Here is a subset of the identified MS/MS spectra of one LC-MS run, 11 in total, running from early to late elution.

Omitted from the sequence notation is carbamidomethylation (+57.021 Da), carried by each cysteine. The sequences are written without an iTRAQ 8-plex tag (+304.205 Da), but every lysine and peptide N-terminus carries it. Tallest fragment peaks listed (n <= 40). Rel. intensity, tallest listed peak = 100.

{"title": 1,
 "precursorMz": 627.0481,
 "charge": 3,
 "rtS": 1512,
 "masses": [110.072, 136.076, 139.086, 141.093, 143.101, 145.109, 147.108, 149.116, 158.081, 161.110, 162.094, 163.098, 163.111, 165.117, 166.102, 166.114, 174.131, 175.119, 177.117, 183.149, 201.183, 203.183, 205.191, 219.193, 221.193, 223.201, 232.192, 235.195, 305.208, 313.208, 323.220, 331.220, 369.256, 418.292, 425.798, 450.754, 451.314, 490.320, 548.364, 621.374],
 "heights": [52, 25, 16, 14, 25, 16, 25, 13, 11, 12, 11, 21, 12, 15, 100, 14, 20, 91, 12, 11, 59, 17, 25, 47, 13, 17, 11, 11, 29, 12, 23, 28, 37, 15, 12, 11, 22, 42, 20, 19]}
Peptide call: KIEFPLPDRR - 98%
Theoretical neutral mass: 1878.1301 Da
Bonds covered: 5 of 9
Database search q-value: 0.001
Residues the ladder does not order: F4-D8
Annotation: 175.12 (y1), 331.22 (y2), 166.11 (y2^2), 450.75 (y7^2), 369.26 (b1^2), 425.80 (b2^2), 490.32 (b3^2), 313.21 (y2-H2O), 621.37 (parent-NH3^3)

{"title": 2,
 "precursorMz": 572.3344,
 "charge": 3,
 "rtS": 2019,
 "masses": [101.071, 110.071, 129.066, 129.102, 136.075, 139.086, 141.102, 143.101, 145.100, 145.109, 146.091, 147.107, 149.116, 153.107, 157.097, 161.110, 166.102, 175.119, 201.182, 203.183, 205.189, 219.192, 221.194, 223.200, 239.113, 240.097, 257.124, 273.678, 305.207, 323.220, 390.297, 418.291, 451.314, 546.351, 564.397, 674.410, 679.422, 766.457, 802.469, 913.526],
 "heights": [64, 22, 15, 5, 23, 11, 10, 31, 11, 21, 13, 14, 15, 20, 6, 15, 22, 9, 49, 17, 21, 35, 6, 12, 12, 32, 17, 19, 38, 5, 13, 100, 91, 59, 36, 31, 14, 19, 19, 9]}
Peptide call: IQQQFSDLK - 99%
Theoretical neutral mass: 1713.9875 Da
Bonds covered: 8 of 8
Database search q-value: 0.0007
Residues the ladder does not order: none
Annotation: 451.31 (y1), 564.40 (y2), 679.42 (y3), 766.46 (y4), 913.53 (y5), 418.29 (b1), 546.35 (b2), 674.41 (b3), 802.47 (b4), 390.30 (a1), 101.07 (Imm-Q), 305.21 (cleaved tag)

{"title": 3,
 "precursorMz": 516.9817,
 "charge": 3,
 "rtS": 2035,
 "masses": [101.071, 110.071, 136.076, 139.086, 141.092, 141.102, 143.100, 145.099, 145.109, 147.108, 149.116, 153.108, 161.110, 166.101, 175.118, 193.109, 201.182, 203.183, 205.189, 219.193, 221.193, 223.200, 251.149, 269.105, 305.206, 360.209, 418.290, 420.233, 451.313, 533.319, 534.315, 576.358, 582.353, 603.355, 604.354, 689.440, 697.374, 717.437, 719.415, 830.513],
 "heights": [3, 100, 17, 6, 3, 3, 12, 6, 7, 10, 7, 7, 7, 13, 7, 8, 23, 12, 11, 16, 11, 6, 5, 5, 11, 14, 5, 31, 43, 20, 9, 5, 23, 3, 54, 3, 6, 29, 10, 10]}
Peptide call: DIALLHMK - 99%
Theoretical neutral mass: 1547.9319 Da
Bonds covered: 7 of 7
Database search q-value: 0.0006
Residues the ladder does not order: none
Annotation: 451.31 (y1), 582.35 (y2), 719.42 (y3), 360.21 (y3^2), 420.23 (b1), 533.32 (b2), 604.35 (b3), 717.44 (b4), 830.51 (b5), 576.36 (a3), 689.44 (a4), 251.15 (int LH), 269.11 (int HM), 110.07 (Imm-H)

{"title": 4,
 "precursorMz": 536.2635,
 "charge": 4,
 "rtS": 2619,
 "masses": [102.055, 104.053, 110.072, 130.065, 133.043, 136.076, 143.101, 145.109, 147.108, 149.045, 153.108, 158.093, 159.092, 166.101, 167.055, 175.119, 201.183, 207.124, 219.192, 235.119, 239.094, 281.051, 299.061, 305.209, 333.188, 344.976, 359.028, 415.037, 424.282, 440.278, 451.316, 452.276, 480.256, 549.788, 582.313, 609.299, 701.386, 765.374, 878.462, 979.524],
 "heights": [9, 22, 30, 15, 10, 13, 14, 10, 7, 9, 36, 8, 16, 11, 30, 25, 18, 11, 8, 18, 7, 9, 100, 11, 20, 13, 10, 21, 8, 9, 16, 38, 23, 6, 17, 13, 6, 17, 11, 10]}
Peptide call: FMADCPHTIGVEFGTR - 99%
Theoretical neutral mass: 2141.0341 Da
Bonds covered: 7 of 15
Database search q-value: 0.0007
Residues the ladder does not order: M2-H7, I9-V11, G14-T15
Annotation: 175.12 (y1), 333.19 (y3), 480.26 (y4), 609.30 (y5), 878.46 (y8), 979.52 (y9), 452.28 (b1), 158.09 (y1-NH3), 549.79 (y10-H2O^2), 424.28 (a1), 102.06 (Imm-E), 104.05 (Imm-M), 110.07 (Imm-H), 133.04 (Imm-C(cam))

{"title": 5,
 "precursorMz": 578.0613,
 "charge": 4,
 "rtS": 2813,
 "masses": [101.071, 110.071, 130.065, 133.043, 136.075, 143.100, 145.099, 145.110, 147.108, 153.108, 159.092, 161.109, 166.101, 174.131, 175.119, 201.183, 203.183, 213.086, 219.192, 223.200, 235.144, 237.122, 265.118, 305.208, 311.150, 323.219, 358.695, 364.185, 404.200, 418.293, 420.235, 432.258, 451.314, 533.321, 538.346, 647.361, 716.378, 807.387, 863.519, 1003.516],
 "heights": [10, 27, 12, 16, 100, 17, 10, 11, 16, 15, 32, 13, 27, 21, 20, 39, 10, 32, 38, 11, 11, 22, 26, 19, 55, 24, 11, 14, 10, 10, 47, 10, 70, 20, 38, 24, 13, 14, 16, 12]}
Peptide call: DINCITYVYPDLSK - 99%
Theoretical neutral mass: 2308.2234 Da
Bonds covered: 7 of 13
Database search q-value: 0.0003
Species: Ctenopharyngodon idella
Residues the ladder does not order: I5-Y9, P10-L12
Annotation: 451.31 (y1), 538.35 (y2), 432.26 (y5^2), 420.24 (b1), 533.32 (b2), 647.36 (b3), 807.39 (b4), 1003.52 (b6-H2O), 364.19 (int TYV), 133.04 (Imm-C(cam)), 136.08 (Imm-Y), 305.21 (cleaved tag)

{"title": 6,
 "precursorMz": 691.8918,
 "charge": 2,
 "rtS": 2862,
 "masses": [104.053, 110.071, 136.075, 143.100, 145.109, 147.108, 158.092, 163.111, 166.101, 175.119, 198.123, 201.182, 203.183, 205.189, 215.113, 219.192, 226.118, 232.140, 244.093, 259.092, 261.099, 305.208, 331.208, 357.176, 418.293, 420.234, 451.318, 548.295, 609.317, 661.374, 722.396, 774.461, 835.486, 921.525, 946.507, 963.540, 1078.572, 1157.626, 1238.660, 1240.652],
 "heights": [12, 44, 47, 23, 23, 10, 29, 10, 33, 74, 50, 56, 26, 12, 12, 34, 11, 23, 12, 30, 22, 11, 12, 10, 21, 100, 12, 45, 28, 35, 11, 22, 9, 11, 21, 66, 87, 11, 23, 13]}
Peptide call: DQIIFMVGR - 99%
Theoretical neutral mass: 1381.7695 Da
Bonds covered: 8 of 8
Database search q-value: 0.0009
Residues the ladder does not order: none
Annotation: 175.12 (y1), 232.14 (y2), 331.21 (y3), 609.32 (y5), 722.40 (y6), 835.49 (y7), 963.54 (y8), 420.23 (b1), 548.30 (b2), 661.37 (b3), 774.46 (b4), 921.53 (b5), 158.09 (y1-NH3), 215.11 (y2-NH3), 946.51 (y8-NH3), 104.05 (Imm-M), 305.21 (cleaved tag)

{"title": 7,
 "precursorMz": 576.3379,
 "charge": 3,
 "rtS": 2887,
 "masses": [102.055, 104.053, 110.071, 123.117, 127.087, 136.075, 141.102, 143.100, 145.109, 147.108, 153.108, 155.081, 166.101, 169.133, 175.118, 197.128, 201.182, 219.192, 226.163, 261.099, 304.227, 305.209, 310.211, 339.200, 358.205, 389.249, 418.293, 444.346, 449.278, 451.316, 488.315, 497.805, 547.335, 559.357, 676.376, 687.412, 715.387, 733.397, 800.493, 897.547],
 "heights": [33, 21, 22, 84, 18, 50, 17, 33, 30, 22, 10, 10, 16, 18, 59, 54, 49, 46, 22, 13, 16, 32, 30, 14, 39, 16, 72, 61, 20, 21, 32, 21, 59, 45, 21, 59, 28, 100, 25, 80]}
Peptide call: LEEGPPLQAVLTR - 99%
Theoretical neutral mass: 1725.9932 Da
Bonds covered: 11 of 12
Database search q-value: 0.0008
Species: Ctenopharyngodon idella
Residues the ladder does not order: L11-T12
Annotation: 175.12 (y1), 389.25 (y3), 488.32 (y4), 559.36 (y5), 687.41 (y6), 800.49 (y7), 897.55 (y8), 449.28 (y8^2), 497.81 (y9^2), 418.29 (b1), 547.34 (b2), 676.38 (b3), 733.40 (b4), 715.39 (b4-H2O), 127.09 (int GP-CO), 155.08 (int GP), 339.20 (int PLQ), 102.06 (Imm-E), 305.21 (cleaved tag)

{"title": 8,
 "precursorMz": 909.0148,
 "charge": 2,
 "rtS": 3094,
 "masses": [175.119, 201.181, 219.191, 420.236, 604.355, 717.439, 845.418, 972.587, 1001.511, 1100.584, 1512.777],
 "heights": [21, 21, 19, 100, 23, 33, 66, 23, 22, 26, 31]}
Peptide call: DALLVGVPAGSNPFR - 90%
Theoretical neutral mass: 1816.0150 Da
Bonds covered: 6 of 14
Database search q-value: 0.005
Residues the ladder does not order: A2-L3, G6-V7, P8-F14
Annotation: 175.12 (y1), 845.42 (y8), 1001.51 (y10), 1100.58 (y11), 420.24 (b1), 604.36 (b3), 717.44 (b4), 972.59 (b7)

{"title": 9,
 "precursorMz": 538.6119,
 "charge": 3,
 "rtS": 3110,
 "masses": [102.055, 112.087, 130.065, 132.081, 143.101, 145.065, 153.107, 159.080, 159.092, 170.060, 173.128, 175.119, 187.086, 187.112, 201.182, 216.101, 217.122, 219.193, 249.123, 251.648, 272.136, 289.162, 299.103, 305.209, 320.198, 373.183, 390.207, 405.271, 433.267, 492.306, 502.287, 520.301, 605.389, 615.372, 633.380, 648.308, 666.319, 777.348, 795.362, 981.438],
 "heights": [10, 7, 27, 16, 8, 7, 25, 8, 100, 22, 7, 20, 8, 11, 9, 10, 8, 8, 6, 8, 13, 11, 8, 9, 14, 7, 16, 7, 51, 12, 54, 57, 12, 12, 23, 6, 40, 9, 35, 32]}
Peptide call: QSIWEEFTNR - 99%
Theoretical neutral mass: 1612.8152 Da
Bonds covered: 8 of 9
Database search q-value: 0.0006
Species: Ctenopharyngodon idella
Residues the ladder does not order: E6-F7
Annotation: 175.12 (y1), 289.16 (y2), 390.21 (y3), 666.32 (y5), 795.36 (y6), 981.44 (y7), 433.27 (b1), 520.30 (b2), 633.38 (b3), 272.14 (y2-NH3), 373.18 (y3-NH3), 648.31 (y5-H2O), 777.35 (y6-H2O), 502.29 (b2-H2O), 615.37 (b3-H2O), 405.27 (a1), 492.31 (a2), 605.39 (a3), 249.12 (int FT), 102.06 (Imm-E), 112.09 (Imm-R-NH3), 159.09 (Imm-W), 305.21 (cleaved tag)

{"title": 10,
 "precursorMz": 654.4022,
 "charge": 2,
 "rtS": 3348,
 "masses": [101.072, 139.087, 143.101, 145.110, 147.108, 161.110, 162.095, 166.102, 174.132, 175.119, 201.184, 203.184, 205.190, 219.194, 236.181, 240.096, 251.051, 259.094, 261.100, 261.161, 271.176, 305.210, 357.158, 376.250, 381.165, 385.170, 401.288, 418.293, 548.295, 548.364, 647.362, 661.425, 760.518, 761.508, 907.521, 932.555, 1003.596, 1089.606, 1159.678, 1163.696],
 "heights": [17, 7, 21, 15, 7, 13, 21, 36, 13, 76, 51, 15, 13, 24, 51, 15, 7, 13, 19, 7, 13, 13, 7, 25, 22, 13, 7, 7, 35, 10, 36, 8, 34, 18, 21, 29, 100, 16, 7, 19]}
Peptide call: AGDVIFLLR - 99%
Theoretical neutral mass: 1306.7916 Da
Bonds covered: 6 of 8
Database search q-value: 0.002
Species: Ctenopharyngodon idella
Residues the ladder does not order: G2-D3
Annotation: 175.12 (y1), 401.29 (y3), 548.36 (y4), 760.52 (y6), 932.56 (y8), 376.25 (b1), 548.30 (b3), 647.36 (b4), 907.52 (b6), 271.18 (y2-NH3)

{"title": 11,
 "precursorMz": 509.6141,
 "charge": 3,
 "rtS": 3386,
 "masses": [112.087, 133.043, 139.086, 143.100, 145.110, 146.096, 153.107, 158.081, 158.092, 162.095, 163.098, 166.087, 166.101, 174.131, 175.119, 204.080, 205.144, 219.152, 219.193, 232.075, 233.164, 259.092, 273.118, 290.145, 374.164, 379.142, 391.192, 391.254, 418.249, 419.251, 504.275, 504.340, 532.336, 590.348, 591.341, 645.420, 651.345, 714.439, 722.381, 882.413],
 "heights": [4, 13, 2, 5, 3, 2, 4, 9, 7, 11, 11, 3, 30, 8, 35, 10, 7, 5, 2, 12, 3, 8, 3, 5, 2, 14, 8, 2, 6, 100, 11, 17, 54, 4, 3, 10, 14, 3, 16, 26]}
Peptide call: NLICAFLTDR - 99%
Theoretical neutral mass: 1525.8230 Da
Bonds covered: 9 of 9
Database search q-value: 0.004
Residues the ladder does not order: none
Annotation: 175.12 (y1), 290.15 (y2), 391.19 (y3), 504.28 (y4), 651.35 (y5), 722.38 (y6), 882.41 (y7), 419.25 (b1), 532.34 (b2), 645.42 (b3), 158.09 (y1-NH3), 273.12 (y2-NH3), 374.16 (y3-NH3), 391.25 (a1), 504.34 (a2), 204.08 (int CA-CO), 232.08 (int CA), 379.14 (int CAF), 112.09 (Imm-R-NH3), 133.04 (Imm-C(cam))

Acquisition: The enzyme used for digestion was trypsin. Run on Q Exactive.